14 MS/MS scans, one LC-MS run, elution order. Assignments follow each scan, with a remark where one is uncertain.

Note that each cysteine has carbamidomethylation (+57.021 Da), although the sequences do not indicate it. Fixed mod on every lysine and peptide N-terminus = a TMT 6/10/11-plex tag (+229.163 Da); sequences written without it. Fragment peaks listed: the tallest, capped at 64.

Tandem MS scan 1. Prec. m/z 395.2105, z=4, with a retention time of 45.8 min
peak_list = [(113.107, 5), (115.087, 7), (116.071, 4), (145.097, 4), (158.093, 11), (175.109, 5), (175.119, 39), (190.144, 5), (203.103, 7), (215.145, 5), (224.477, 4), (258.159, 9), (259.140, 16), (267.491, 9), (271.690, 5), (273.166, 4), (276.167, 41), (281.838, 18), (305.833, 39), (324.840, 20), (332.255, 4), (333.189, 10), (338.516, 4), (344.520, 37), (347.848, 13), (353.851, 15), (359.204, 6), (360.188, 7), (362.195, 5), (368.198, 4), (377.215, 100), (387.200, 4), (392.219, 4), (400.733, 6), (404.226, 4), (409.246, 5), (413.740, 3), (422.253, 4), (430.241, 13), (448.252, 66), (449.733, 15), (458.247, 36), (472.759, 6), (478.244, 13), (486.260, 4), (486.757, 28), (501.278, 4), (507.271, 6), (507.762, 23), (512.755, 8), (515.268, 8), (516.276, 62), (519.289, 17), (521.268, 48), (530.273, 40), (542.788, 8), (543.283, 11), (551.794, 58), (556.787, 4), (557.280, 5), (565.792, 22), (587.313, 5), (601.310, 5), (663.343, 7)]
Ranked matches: {"RREEDGSAATTR": "99%"}
Calculated mass: 1576.8120 Da; Bonds covered: 10 of 11
Annotation:
- y1-NH3, 158.093
- int. TT-CO, 175.109
- y1, 175.119
- int. TT, 203.103
- b3³⁺, 224.477
- y2-H2O, 258.159
- y2-NH3, 259.140
- b4³⁺, 267.491
- b2²⁺, 271.690
- y2, 276.167
- b5³⁺, 305.833
- b6³⁺, 324.840
- b7³⁺, 353.851
- y3-H2O, 359.204
- y3-NH3, 360.188
- y3, 377.215
- b4-NH3²⁺, 392.219
- b4²⁺, 400.733
- y4-H2O, 430.241
- y4, 448.252
- b5-NH3²⁺, 449.733
- b5²⁺, 458.247
- b6-NH3²⁺, 478.244
- b6²⁺, 486.757
- y5-H2O, 501.278
- y5, 519.289
- b7-H2O²⁺, 521.268
- b7²⁺, 530.273
- b8-H2O²⁺, 556.787
- b8-NH3²⁺, 557.280
- b8²⁺, 565.792
- b9²⁺, 601.310
- y7, 663.343

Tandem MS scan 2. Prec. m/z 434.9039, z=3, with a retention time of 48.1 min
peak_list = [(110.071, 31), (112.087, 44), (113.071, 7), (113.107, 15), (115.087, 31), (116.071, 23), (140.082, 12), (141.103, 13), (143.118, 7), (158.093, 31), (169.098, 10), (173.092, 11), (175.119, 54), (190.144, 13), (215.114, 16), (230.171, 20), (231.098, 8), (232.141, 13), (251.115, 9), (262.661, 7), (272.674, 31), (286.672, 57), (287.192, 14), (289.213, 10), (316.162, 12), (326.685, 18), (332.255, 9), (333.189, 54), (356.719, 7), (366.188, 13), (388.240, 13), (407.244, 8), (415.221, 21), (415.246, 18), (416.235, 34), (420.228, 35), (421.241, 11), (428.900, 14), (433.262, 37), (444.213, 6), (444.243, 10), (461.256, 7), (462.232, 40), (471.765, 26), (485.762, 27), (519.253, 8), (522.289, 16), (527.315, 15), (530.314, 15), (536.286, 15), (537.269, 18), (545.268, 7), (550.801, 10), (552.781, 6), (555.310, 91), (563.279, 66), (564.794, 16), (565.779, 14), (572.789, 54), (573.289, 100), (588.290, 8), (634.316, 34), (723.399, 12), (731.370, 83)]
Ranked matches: {"GERPATETGR": "99%"}
Calculated mass: 1301.6891 Da; Bonds covered: 9 of 9; Organism: Synechococcus elongatus
Annotation:
- Imm-R-NH3, 112.087
- int. PA-CO, 141.103
- y1-NH3, 158.093
- int. PA, 169.098
- int. AT, 173.092
- y1, 175.119
- y2-NH3, 215.114
- intact tag, 230.171
- int. TE, 231.098
- y2, 232.141
- b3²⁺, 286.672
- b1, 287.192
- y3-NH3, 316.162
- b4-NH3²⁺, 326.685
- y3, 333.189
- y7²⁺, 366.188
- a2, 388.240
- b2, 416.235
- b6²⁺, 421.241
- p-H2O³⁺, 428.900
- y8²⁺, 444.243
- y4, 462.232
- b7²⁺, 485.762
- b8²⁺, 536.286
- y5-H2O, 545.268
- b3-NH3, 555.310
- y5, 563.279
- b9²⁺, 564.794
- y6, 634.316
- b5-NH3, 723.399
- y7, 731.370

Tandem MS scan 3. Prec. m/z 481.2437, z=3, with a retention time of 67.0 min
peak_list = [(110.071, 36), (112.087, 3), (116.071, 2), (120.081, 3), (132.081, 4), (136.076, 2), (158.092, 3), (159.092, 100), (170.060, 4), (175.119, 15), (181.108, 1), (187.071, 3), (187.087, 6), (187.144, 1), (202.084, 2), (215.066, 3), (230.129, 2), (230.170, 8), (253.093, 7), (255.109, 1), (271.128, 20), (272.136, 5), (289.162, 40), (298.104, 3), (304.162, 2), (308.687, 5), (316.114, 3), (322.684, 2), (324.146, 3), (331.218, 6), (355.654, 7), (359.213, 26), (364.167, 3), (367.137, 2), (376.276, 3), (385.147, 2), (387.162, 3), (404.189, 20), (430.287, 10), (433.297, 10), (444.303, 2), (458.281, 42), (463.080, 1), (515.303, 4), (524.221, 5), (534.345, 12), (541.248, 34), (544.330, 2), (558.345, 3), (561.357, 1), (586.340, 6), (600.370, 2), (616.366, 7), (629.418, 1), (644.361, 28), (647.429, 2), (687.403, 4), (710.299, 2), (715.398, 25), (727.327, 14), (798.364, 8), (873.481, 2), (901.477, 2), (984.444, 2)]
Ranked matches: {"EVWAWHDNR": "99%"}
Calculated mass: 1440.7101 Da; Bonds covered: 8 of 8; Organism: Synechococcus elongatus
Annotation:
- Imm-H, 110.071
- Imm-R-NH3, 112.087
- y1-NH3, 158.092
- Imm-W, 159.092
- y1, 175.119
- intact tag, 230.170
- int. HD, 253.093
- y4²⁺, 271.128
- y2-NH3, 272.136
- y2, 289.162
- int. WH, 324.146
- a1, 331.218
- y5-NH3²⁺, 355.654
- b1, 359.213
- y5²⁺, 364.167
- int. HDN, 367.137
- y3-NH3, 387.162
- y3, 404.189
- a2, 430.287
- b2, 458.281
- y4-NH3, 524.221
- y4, 541.248
- a3, 616.366
- b3, 644.361
- a4, 687.403
- y5-NH3, 710.299
- b4, 715.398
- y5, 727.327
- y6, 798.364
- a5, 873.481
- b5, 901.477
- y7, 984.444

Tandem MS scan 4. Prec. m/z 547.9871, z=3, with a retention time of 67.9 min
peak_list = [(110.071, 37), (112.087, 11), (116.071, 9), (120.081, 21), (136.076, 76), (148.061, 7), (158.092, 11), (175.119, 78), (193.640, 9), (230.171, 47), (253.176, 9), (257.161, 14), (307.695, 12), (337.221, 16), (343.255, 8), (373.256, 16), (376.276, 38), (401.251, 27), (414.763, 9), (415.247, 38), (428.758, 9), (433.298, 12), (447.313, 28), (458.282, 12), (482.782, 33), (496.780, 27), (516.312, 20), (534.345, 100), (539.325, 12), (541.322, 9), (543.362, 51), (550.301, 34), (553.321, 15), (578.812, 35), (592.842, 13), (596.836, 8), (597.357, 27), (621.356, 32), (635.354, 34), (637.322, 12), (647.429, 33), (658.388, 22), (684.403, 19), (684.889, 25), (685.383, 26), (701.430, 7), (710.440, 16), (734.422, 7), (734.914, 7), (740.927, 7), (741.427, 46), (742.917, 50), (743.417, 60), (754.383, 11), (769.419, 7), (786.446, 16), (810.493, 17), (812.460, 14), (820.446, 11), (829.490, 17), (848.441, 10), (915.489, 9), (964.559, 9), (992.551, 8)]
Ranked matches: {"IDRLEQDGIVVR": "99%"}
Calculated mass: 1640.9413 Da; Bonds covered: 11 of 11; Organism: Synechococcus elongatus
Annotation:
- Imm-R-NH3, 112.087
- y1-NH3, 158.092
- y1, 175.119
- intact tag, 230.171
- y2-NH3, 257.161
- b3²⁺, 307.695
- b1, 343.255
- y3, 373.256
- b5²⁺, 428.758
- b2, 458.282
- y5, 543.362
- b7²⁺, 550.301
- b8²⁺, 578.812
- y10²⁺, 592.842
- b3-NH3, 597.357
- b9²⁺, 635.354
- y6, 658.388
- b10²⁺, 684.889
- b10²⁺+i, 685.383
- b4-NH3, 710.440
- b11²⁺, 734.422
- b11²⁺+i, 734.914
- y7-NH3, 769.419
- y7, 786.446
- y8, 915.489
Likely co-fragmented peptide: RFPAQYLSAK/3 at m/z 547.00, with y1 376.276, y2 447.313, y3 534.345, y4 647.429, b4 701.430, y5 810.493, b5 829.490, b6 992.551

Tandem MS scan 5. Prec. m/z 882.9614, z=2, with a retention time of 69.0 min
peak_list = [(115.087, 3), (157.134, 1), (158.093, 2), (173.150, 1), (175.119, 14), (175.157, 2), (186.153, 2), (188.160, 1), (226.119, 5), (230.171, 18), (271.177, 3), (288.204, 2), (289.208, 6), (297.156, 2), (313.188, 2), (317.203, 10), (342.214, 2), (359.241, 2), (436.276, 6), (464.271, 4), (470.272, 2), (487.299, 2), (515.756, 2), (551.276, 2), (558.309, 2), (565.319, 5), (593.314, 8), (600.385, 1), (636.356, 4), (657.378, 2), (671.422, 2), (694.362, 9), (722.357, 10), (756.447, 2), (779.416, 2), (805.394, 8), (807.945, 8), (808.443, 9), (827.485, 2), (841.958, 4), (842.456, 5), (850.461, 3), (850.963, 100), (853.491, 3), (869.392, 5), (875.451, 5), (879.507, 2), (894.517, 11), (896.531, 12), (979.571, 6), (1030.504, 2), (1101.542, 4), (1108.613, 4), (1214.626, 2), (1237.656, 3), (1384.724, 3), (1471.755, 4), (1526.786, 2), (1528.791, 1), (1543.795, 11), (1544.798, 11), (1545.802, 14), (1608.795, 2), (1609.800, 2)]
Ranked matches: {"SFEEM(ox)PQAIQALR": "99%"}
Calculated mass: 1763.9079 Da; Bonds covered: 11 of 12; Organism: Synechococcus elongatus
Annotation:
- y1-NH3, 158.093
- y1, 175.119
- intact tag, 230.171
- y2-NH3, 271.177
- y2, 288.204
- a1, 289.208
- int. PQA, 297.156
- int. QAI, 313.188
- b1, 317.203
- y3-NH3, 342.214
- y3, 359.241
- a2, 436.276
- b2, 464.271
- y4-NH3, 470.272
- y4, 487.299
- a3, 565.319
- b3, 593.314
- y5, 600.385
- y6, 671.422
- a4, 694.362
- b4, 722.357
- b5-CH4SO, 805.394
- p-CH4SO²⁺, 850.963
- b5, 869.392
- y8-NH3, 879.507
- y8, 896.531
- y9-CH4SO, 979.571
- b7-CH4SO, 1030.504
- b8-CH4SO, 1101.542
- y10-CH4SO, 1108.613
- b9-CH4SO, 1214.626
- y11-CH4SO, 1237.656
- y12-CH4SO, 1384.724

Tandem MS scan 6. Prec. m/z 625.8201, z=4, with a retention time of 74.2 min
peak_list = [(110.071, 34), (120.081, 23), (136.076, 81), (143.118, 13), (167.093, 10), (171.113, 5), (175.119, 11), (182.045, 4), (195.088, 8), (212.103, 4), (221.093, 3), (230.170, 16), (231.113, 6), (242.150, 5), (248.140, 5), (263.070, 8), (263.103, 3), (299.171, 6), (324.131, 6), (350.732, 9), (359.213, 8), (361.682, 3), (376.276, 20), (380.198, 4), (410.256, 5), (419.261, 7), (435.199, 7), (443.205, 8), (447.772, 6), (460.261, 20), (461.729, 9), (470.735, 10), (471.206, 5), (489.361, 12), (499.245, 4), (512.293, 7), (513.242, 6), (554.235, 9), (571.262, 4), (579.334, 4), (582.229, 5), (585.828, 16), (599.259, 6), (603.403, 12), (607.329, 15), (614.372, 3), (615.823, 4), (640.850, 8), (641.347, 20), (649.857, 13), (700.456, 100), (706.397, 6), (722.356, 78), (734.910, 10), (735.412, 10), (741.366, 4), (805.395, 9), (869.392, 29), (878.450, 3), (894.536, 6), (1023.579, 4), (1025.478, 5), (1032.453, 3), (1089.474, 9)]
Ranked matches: {"ETFDM(ox)YGIQFEGHPNLK": "99%"}
Calculated mass: 2499.2510 Da; Bonds covered: 16 of 16
Annotation:
- Imm-H, 110.071
- Imm-F, 120.081
- Imm-Y, 136.076
- int. GI-CO, 143.118
- int. GH-CO, 167.093
- int. GI, 171.113
- int. GH, 195.088
- int. PN, 212.103
- int. YG, 221.093
- intact tag, 230.170
- int. IQ, 242.150
- int. DM(ox), 263.070
- int. FD, 263.103
- int. GIQ, 299.171
- int. EGH, 324.131
- y4²⁺, 350.732
- b1, 359.213
- y1, 376.276
- y5²⁺, 419.261
- y6²⁺, 447.772
- b2, 460.261
- int. FEGH, 471.206
- y2, 489.361
- y7²⁺, 512.293
- a3, 579.334
- y8²⁺, 585.828
- y3, 603.403
- b3, 607.329
- y9-H2O²⁺, 640.850
- y9-NH3²⁺, 641.347
- y9²⁺, 649.857
- y4, 700.456
- y10²⁺, 706.397
- b4, 722.356
- y11²⁺, 734.910
- y11²⁺+i, 735.412
- b5-CH4SO, 805.395
- b5, 869.392
- y6, 894.536
- y7, 1023.579
- b7-CH4SO, 1025.478
- b6, 1032.453
- b7, 1089.474

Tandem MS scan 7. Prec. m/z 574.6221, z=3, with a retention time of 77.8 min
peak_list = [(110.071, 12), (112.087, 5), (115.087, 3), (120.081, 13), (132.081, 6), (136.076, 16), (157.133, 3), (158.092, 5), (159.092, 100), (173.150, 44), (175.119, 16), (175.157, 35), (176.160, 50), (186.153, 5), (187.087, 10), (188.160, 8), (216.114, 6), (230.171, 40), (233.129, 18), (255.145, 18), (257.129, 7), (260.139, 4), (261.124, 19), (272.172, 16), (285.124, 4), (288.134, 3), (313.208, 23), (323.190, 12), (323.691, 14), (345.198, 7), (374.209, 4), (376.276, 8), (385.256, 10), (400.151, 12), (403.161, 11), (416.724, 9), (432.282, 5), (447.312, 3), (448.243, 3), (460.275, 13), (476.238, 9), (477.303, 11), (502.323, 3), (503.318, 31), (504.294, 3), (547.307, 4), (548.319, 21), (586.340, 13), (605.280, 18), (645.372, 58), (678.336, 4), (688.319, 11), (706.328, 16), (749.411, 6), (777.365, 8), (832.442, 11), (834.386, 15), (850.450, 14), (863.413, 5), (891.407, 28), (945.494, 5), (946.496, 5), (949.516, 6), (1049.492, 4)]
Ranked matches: {"DMETAGGWPYIPR": "99%"}
Calculated mass: 1720.8446 Da; Bonds covered: 12 of 12; Organism: Synechococcus elongatus
Annotation:
- Imm-R-NH3, 112.087
- Imm-Y, 136.076
- y1-NH3, 158.092
- Imm-W, 159.092
- y1, 175.119
- intact tag, 230.171
- int. PY-CO, 233.129
- y2-NH3, 255.145
- int. PY, 261.124
- y2, 272.172
- y5²⁺, 323.190
- b1, 345.198
- int. PYI, 374.209
- y3, 385.256
- a2, 448.243
- b2, 476.238
- y4, 548.319
- b3, 605.280
- y5, 645.372
- a4, 678.336
- b4-H2O, 688.319
- b4, 706.328
- b5, 777.365
- b6, 834.386
- a7, 863.413
- b7, 891.407
- y8, 945.494
- y8+i, 946.496

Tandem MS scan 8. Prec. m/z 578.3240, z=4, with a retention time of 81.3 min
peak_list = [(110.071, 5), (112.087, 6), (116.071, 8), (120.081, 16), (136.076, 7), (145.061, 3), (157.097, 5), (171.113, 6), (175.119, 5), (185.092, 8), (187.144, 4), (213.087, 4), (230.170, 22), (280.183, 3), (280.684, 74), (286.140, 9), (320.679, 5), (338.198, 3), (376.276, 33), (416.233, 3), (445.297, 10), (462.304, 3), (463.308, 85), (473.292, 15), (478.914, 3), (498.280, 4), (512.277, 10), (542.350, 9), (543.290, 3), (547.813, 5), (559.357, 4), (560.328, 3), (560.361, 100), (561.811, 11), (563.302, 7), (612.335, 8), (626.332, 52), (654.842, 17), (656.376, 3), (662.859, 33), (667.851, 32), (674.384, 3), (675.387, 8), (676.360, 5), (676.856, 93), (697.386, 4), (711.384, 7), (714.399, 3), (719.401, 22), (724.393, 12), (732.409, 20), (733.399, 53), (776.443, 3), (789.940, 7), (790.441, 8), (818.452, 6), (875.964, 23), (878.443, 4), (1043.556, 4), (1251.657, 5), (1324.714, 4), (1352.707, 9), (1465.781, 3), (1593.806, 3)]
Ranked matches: {"YFRPTEVETLLGDPSK": "99%"}
Calculated mass: 2309.2673 Da; Bonds covered: 10 of 15
Annotation:
- Imm-R-NH3, 112.087
- Imm-F, 120.081
- Imm-Y, 136.076
- int. PS-CO, 157.097
- int. LG, 171.113
- int. PS, 185.092
- int. DP, 213.087
- intact tag, 230.170
- y3²⁺, 280.684
- int. LGD, 286.140
- y4²⁺, 338.198
- y1, 376.276
- y2-H2O, 445.297
- y2, 463.308
- b6²⁺, 512.277
- y3-H2O, 542.350
- y3, 560.361
- b7²⁺, 561.811
- b8²⁺, 626.332
- b9-H2O²⁺, 667.851
- y4, 675.387
- b9²⁺, 676.856
- y5-H2O, 714.399
- b10-H2O²⁺, 724.393
- y5, 732.409
- b10²⁺, 733.399
- b11²⁺, 789.940
- b11²⁺+i, 790.441
- b12²⁺, 818.452
- b13²⁺, 875.964
- b8, 1251.657
- a9, 1324.714
- b9, 1352.707
- b10, 1465.781

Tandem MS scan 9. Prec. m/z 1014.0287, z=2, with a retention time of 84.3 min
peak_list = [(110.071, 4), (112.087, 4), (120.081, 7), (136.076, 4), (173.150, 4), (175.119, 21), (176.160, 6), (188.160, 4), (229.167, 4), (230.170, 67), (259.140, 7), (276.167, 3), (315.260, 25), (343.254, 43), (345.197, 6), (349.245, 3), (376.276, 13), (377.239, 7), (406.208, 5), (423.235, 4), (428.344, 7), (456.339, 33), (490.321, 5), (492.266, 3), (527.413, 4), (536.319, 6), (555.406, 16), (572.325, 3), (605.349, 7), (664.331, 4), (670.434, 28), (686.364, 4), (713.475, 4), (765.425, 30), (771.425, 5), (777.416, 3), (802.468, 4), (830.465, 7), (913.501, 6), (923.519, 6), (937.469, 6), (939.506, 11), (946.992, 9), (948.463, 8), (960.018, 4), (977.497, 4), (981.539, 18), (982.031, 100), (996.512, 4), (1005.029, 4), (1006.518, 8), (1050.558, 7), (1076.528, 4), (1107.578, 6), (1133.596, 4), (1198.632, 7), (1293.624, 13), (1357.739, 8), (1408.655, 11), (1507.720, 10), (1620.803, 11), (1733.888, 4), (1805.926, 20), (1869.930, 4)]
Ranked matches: {"LLVDCM(ox)LGDQTLFTR": "99%"}
Calculated mass: 2026.0430 Da; Bonds covered: 12 of 14; Organism: Synechococcus elongatus
Annotation:
- Imm-R-NH3, 112.087
- Imm-F, 120.081
- y1, 175.119
- intact tag, 230.170
- y2-NH3, 259.140
- y2, 276.167
- a1, 315.260
- b1, 343.254
- y3-NH3, 406.208
- y3, 423.235
- a2, 428.344
- b2, 456.339
- a3, 527.413
- y4, 536.319
- b3, 555.406
- b4, 670.434
- y6, 765.425
- a5, 802.468
- b5, 830.465
- b6-CH4SO, 913.501
- y8, 937.469
- b6, 977.497
- p-CH4SO²⁺, 982.031
- p-H2O²⁺, 1005.029
- y9, 1050.558
- y10-CH4SO, 1133.596
- b9-CH4SO, 1198.632
- y11-CH4SO, 1293.624
- y12-CH4SO, 1408.655
- y13-CH4SO, 1507.720
- y14-CH4SO, 1620.803
- b13-H2O, 1733.888

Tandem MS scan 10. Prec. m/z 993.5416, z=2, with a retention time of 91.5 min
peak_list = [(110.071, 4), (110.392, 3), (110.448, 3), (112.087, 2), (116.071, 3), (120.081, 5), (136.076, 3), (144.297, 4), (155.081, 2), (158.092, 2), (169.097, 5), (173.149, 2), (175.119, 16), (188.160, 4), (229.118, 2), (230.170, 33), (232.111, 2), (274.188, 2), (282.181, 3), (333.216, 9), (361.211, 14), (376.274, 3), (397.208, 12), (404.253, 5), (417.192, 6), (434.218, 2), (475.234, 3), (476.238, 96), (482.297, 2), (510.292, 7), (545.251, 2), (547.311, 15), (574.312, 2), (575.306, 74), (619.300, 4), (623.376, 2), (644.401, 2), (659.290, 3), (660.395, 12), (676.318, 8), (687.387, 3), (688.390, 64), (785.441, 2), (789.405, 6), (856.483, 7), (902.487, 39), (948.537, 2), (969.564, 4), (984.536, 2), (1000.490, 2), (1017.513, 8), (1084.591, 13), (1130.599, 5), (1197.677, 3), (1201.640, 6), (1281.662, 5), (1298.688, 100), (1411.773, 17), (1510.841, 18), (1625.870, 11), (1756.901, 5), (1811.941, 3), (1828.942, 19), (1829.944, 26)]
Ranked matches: {"MDVIPAIDLLGGQCVR": "99%"}
Calculated mass: 1985.0641 Da; Bonds covered: 14 of 15; Organism: Synechococcus elongatus
Annotation:
- Imm-R-NH3, 112.087
- y1-NH3, 158.092
- int. PA, 169.097
- y1, 175.119
- int. ID, 229.118
- intact tag, 230.170
- y2, 274.188
- int. IPA, 282.181
- a1, 333.216
- b1, 361.211
- int. PAID, 397.208
- y3-NH3, 417.192
- y3, 434.218
- b2, 476.238
- int. PAIDL, 510.292
- y4-NH3, 545.251
- a3, 547.311
- b3, 575.306
- y5, 619.300
- int. PAIDLL, 623.376
- y6-NH3, 659.290
- a4, 660.395
- y6, 676.318
- b4, 688.390
- b5, 785.441
- y7, 789.405
- b6, 856.483
- y8, 902.487
- b7, 969.564
- p-H2O²⁺, 984.536
- y9-NH3, 1000.490
- y9, 1017.513
- b8, 1084.591
- y10, 1130.599
- b9, 1197.677
- y11, 1201.640
- y12-NH3, 1281.662
- y12, 1298.688
- y13, 1411.773
- y14, 1510.841
- y15, 1625.870

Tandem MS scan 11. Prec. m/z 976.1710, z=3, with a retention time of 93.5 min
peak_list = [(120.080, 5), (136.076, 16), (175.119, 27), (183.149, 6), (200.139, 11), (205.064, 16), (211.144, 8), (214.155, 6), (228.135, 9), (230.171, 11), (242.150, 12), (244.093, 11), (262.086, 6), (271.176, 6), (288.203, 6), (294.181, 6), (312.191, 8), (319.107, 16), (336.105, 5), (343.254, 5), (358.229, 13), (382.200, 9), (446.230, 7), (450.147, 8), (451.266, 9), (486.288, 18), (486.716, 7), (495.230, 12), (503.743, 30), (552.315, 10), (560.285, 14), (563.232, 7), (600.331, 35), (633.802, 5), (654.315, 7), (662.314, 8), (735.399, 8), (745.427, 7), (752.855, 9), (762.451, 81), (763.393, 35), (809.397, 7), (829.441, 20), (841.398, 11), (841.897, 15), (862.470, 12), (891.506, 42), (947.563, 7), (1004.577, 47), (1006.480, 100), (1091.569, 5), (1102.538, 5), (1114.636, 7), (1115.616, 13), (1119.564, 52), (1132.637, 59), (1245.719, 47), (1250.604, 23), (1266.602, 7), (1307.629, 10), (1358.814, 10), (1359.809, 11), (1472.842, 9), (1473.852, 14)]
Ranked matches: {"QQNYQDLMGM(ox)NLLQIEPLTYIR": "75%", "QQNYQDLM(ox)GMNLLQIEPLTYIR": "20%"}
Annotation (first sequence):
- Imm-Y, 136.076
- y1, 175.119
- int. PL-CO, 183.149
- int. NL-CO, 200.139
- int. GM(ox), 205.064
- int. PL, 211.144
- int. LQ-CO, 214.155
- int. NL, 228.135
- intact tag, 230.171
- int. LQ, 242.150
- int. QD, 244.093
- int. M(ox)N, 262.086
- y2-NH3, 271.176
- y2, 288.203
- int. PLT-H2O, 294.181
- int. PLT, 312.191
- int. GM(ox)N, 319.107
- int. MGM(ox), 336.105
- b1, 358.229
- int. MGM(ox)N, 450.147
- y3, 451.266
- b2, 486.288
- y4, 552.315
- b3, 600.331
- a4, 735.399
- y6-NH3, 745.427
- y6, 762.451
- b4, 763.393
- y8, 1004.577
- b6, 1006.480
- a7, 1091.569
- b7-NH3, 1102.538
- y9-H2O, 1114.636
- y9-NH3, 1115.616
- b7, 1119.564
- y9, 1132.637
- y10, 1245.719
- b8, 1250.604
- b9, 1307.629
- y11, 1358.814
- y11+i, 1359.809
- y12, 1472.842
- y12+i, 1473.852

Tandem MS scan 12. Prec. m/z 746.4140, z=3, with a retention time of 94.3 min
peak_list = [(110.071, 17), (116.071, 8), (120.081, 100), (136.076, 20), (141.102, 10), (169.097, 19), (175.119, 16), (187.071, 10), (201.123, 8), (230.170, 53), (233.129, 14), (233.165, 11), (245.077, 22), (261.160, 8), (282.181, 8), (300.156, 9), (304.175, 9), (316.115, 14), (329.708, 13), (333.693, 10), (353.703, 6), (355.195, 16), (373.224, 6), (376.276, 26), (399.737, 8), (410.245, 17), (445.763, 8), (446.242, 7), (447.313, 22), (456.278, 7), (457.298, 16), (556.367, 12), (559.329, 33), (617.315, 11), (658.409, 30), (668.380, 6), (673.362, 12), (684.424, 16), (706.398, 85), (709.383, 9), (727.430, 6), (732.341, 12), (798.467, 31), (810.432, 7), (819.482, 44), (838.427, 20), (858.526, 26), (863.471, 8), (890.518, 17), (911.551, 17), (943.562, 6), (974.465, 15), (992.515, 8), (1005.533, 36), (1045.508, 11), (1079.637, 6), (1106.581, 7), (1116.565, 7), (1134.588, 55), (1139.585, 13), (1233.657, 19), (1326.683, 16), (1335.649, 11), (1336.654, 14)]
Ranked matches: {"LNVQNLPAIALEDAWQGR": "99%"}
Calculated mass: 2236.2167 Da; Bonds covered: 11 of 17
Annotation:
- y1, 175.119
- intact tag, 230.170
- b2, 457.298
- b3, 556.367
- y5, 617.315
- b4, 684.424
- y6, 732.341
- b5, 798.467
- b6, 911.551
- y8, 974.465
- y9, 1045.508
- b8, 1079.637
- y12, 1326.683

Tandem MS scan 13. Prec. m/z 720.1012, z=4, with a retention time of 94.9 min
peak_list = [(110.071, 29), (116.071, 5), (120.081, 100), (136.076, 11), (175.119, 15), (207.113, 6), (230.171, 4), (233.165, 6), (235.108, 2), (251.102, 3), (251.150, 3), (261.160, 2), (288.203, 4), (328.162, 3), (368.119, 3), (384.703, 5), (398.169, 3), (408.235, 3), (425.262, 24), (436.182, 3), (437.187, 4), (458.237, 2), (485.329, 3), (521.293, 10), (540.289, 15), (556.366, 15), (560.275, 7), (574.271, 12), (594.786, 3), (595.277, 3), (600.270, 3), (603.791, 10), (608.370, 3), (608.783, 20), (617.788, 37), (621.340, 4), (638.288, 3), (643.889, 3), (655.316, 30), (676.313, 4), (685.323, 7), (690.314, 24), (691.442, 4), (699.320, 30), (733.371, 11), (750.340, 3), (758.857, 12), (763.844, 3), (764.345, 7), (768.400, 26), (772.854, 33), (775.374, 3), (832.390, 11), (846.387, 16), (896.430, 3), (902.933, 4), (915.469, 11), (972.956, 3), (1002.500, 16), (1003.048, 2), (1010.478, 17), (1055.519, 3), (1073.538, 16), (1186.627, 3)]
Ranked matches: {"YQPDYNHSYFFIASFIDDHLR": "99%"}
Calculated mass: 2876.3761 Da; Bonds covered: 18 of 20
Annotation:
- Imm-H, 110.071
- Imm-F, 120.081
- Imm-Y, 136.076
- y1, 175.119
- int. SF-CO, 207.113
- intact tag, 230.171
- int. FI-CO, 233.165
- int. SF, 235.108
- int. SY, 251.102
- int. HL, 251.150
- int. FI, 261.160
- y2, 288.203
- y5²⁺, 328.162
- int. DDH, 368.119
- y6²⁺, 384.703
- int. SYF, 398.169
- y3-NH3, 408.235
- y3, 425.262
- y7²⁺, 458.237
- b2, 521.293
- y4, 540.289
- b7²⁺, 574.271
- b8-H2O²⁺, 608.783
- b8²⁺, 617.788
- y5-NH3, 638.288
- y5, 655.316
- b9-H2O²⁺, 690.314
- b9²⁺, 699.320
- b4, 733.371
- b10-H2O²⁺, 763.844
- b10-NH3²⁺, 764.345
- y6, 768.400
- b10²⁺, 772.854
- b11²⁺, 846.387
- b5, 896.430
- b12²⁺, 902.933
- y7, 915.469
- b14-H2O²⁺, 972.956
- y8, 1002.500
- b6, 1010.478
- y9, 1073.538
- y10, 1186.627

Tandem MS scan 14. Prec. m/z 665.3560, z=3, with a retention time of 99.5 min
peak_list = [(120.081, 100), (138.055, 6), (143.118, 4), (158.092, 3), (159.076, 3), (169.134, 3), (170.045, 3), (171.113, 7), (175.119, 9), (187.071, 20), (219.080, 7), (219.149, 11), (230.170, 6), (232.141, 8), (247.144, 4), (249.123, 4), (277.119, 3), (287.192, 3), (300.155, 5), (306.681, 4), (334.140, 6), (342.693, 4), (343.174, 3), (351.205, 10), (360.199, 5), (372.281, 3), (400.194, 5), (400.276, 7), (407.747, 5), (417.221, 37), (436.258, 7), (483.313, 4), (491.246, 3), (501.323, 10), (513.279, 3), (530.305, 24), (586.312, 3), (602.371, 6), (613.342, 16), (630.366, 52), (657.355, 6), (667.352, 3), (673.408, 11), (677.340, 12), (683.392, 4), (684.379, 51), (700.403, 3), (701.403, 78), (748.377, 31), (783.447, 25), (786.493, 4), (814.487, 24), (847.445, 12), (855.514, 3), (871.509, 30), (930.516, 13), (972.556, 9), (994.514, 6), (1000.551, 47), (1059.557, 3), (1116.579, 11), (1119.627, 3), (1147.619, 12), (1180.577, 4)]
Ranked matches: {"GLTEALGEFVAM(ox)IGQGR": "99%"}
Calculated mass: 1993.0506 Da; Bonds covered: 16 of 16
Annotation:
- Imm-F, 120.081
- int. LG-CO, 143.118
- y1-NH3, 158.092
- int. GE-CO, 159.076
- int. LG, 171.113
- y1, 175.119
- int. GE, 187.071
- int. AM(ox), 219.080
- int. FV-CO, 219.149
- intact tag, 230.170
- y2, 232.141
- int. FV, 247.144
- int. EF-CO, 249.123
- int. EF, 277.119
- b1, 287.192
- int. LGE, 300.155
- int. GEF, 334.140
- y3-NH3, 343.174
- y3, 360.199
- a2, 372.281
- y4-NH3, 400.194
- b2, 400.276
- y4, 417.221
- b3-H2O, 483.313
- b3, 501.323
- y5-NH3, 513.279
- y5, 530.305
- a4, 602.371
- y6-CH4SO, 613.342
- b4, 630.366
- a5, 673.408
- y6, 677.340
- b5-H2O, 683.392
- y7-CH4SO, 684.379
- b5, 701.403
- y7, 748.377
- y8-CH4SO, 783.447
- a6, 786.493
- b6, 814.487
- y8, 847.445
- b7, 871.509
- y9-CH4SO, 930.516
- a8, 972.556
- y9, 994.514
- b8, 1000.551
- y10-CH4SO, 1059.557
- y11-CH4SO, 1116.579
- a9, 1119.627
- b9, 1147.619
- y11, 1180.577

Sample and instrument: Taxon: Synechococcus elongatus PCC 7942 = FACHB-805. Digest: trypsin. Fragmentation was carried out by HCD, with Orbitrap Fusion Lumos as the instrument.